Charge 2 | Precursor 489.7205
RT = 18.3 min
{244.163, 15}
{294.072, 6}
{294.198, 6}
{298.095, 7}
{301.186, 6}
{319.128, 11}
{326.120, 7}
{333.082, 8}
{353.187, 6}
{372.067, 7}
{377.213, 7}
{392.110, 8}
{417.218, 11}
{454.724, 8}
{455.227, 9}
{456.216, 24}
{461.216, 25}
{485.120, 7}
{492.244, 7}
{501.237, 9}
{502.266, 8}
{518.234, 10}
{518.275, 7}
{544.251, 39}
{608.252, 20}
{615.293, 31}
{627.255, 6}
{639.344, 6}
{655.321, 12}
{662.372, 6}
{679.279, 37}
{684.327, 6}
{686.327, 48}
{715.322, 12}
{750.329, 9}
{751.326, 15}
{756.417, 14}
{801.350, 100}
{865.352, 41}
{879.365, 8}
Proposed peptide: IDAAM(+15.99)C(+57.02)GPK 99%
Mods: oxidation on M5 and carbamidomethylation on C6 | Theoretical neutral mass: 977.4310 Da | Intensity explained: 62% | Cleavages seen: 7 of 8 | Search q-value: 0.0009 | Neutral mass: 977.426 Da | Order not fixed by the main ion series: P8-K9
Fragment ions: 244.163 is y2 | 301.186 is y3 | 461.216 is y4 | 608.252 is y5 | 679.279 is y6 | 750.329 is y7 | 865.352 is y8 | 518.234 is b5 | 544.251 is y5-CH4SO | 615.293 is y6-CH4SO | 686.327 is y7-CH4SO | 801.350 is y8-CH4SO | 353.187 is b4-H2O

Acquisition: The protein sample was treated with trypsin for digestion. Recorded on timsTOF Pro.